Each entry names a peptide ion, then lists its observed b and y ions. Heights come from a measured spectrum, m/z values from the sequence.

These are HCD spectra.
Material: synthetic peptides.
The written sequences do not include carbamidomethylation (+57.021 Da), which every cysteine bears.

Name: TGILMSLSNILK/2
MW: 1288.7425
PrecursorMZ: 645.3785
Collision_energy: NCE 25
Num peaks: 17
147.113 15 y1
159.076 10 b2
260.197 9 y2
272.160 85 b3
385.245 45 b4
487.324 11 y4
509.802 12 y9++
516.285 17 b5
566.344 10 y10++
574.356 23 y5
603.317 5 b6
687.440 22 y6
716.401 5 b7
774.472 92 y7
803.433 16 b8
905.512 100 y8
1018.597 79 y9

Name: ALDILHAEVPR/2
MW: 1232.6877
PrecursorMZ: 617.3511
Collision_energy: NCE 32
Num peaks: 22
175.119 19 y1
185.128 17 b2
272.172 18 y2
300.155 82 b3
354.693 41 y6++
371.240 16 y3
411.235 17 y7++
413.239 32 b4
467.777 14 y8++
500.283 16 y4
525.291 27 y9++
526.324 5 b5
571.320 63 y5
581.833 9 y10++
663.382 9 b6
708.379 100 y6
734.420 6 b7
821.463 51 y7
863.462 7 b8
934.547 8 y8
962.531 4 b9
1049.574 20 y9

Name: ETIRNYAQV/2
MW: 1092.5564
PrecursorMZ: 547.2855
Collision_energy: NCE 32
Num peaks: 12
118.086 28 y1
231.098 3 b2
246.145 12 y2
375.698 5 y6++
389.198 9 b6++
500.283 7 b4
614.326 19 b5
750.389 13 y6
777.389 38 b6
848.426 100 b7
863.473 10 y7
976.485 35 b8

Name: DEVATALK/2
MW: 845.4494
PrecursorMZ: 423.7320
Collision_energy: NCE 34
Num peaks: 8
147.113 43 y1
245.077 100 b2
260.197 35 y2
331.234 26 y3
344.145 6 b3
432.282 25 y4
503.319 88 y5
602.387 72 y6

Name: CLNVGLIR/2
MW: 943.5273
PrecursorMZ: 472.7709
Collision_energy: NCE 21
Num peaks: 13
175.119 7 y1
274.122 46 b2
288.203 8 y2
336.214 1 y6++
388.165 28 b3
401.287 5 y3
458.309 63 y4
487.233 16 b4
544.255 1 b5
557.377 26 y5
657.339 2 b6
671.420 100 y6
784.504 5 y7

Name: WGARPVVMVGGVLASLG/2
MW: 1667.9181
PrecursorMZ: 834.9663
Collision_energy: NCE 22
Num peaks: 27
189.123 6 y2
276.155 7 y3
347.193 5 y4
460.277 10 y5
471.246 3 b4
498.776 4 b9++
527.287 5 b10++
555.797 48 b11++
605.332 100 b12++
661.874 73 b13++
667.367 3 b6
673.388 5 y8
697.392 57 b14++
740.908 27 b15++
766.436 13 b7
772.456 2 y9
797.450 7 b16++
897.476 12 b8
903.497 2 y10
996.545 22 b9
1053.566 5 b10
1110.588 18 b11
1209.656 37 b12
1322.740 17 b13
1354.787 2 y14
1393.777 12 b14
1480.809 2 b15

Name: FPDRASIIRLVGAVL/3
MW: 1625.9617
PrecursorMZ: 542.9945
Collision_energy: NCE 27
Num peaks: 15
132.102 28 y1
231.170 5 y2
245.128 1 b2
394.208 1 b7++
528.801 1 b9++
585.343 1 b10++
634.877 3 b11++
663.388 7 b12++
691.928 1 y13++
698.907 74 b13++
727.482 1 y7
740.454 3 y14++
748.441 100 b14++
787.410 1 b7
840.567 1 y8

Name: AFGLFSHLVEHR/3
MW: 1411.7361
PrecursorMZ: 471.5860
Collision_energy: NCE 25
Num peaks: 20
175.119 1 y1
219.113 8 b2
276.134 3 b3
312.178 3 y2
327.190 1 y5++
389.218 1 b4
395.720 2 y6++
439.236 4 y7++
441.220 2 y3
512.770 13 y8++
540.289 4 y4
569.312 6 y9++
597.823 100 y10++
653.373 3 y5
671.357 12 y11++
760.378 1 b7
790.432 2 y6
873.462 1 b8
877.464 2 y7
1024.532 1 y8

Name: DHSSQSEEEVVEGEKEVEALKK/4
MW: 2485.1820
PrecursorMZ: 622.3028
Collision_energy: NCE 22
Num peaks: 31
147.113 7 y1
253.093 11 b2
278.112 6 b5++
321.628 8 b6++
344.224 5 y6++
386.149 15 b7++
427.157 4 b4
450.670 21 b8++
453.589 19 y12+++
459.329 4 y4
486.612 14 y13+++
515.191 35 b9++
529.626 9 y14+++
555.216 22 b5
564.726 23 b10++
565.824 27 y10++
572.640 8 y15+++
588.372 7 y5
630.346 47 y11++
642.248 19 b6
644.665 10 y17+++
679.880 100 y12++
729.414 52 y13++
745.373 7 y20+++
771.290 22 b7
793.935 67 y14++
858.457 66 y15++
900.333 15 b8
966.494 9 y17++
1029.376 19 b9
1128.444 5 b10

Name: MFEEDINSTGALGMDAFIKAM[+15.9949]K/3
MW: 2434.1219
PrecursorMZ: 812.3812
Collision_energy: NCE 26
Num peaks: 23
147.113 22 y1
279.116 42 b2
365.185 14 y3
408.159 25 b3
493.280 11 y4
606.364 10 y5
652.228 15 b5
684.854 10 y13++
735.378 11 y14++
753.433 11 y6
765.312 11 b6
778.894 28 y15++
835.916 60 y16++
892.458 22 y17++
939.497 15 y8
949.971 40 y18++
1014.492 70 y19++
1070.537 28 y9
1079.014 100 y20++
1127.559 28 y10
1152.548 29 y21++
1240.643 15 y11
1368.701 12 y13

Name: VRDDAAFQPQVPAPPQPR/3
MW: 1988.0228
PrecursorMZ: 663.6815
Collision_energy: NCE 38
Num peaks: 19
175.119 15 y1
249.145 2 y4++
256.177 1 b2
272.172 7 y2
297.672 21 y5++
381.716 1 y7++
486.231 10 b4
497.283 11 y4
557.268 8 b5
594.336 22 y5
628.305 34 b6
665.373 6 y6
762.426 100 y7
775.373 20 b7
861.494 11 y8
903.432 49 b8
1086.605 9 y10
1128.543 6 b10
1227.612 4 b11

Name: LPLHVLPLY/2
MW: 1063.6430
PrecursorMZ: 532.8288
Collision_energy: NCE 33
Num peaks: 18
182.081 73 y1
211.144 27 b2
280.681 4 b5++
295.165 13 y2
324.228 2 b3
337.223 15 b6++
385.750 27 b7++
392.218 31 y3
442.292 1 b8++
461.287 15 b4
476.287 1 y8++
505.302 4 y4
560.355 76 b5
673.440 100 b6
770.492 18 b7
854.513 1 y7
883.576 28 b8
951.566 2 y8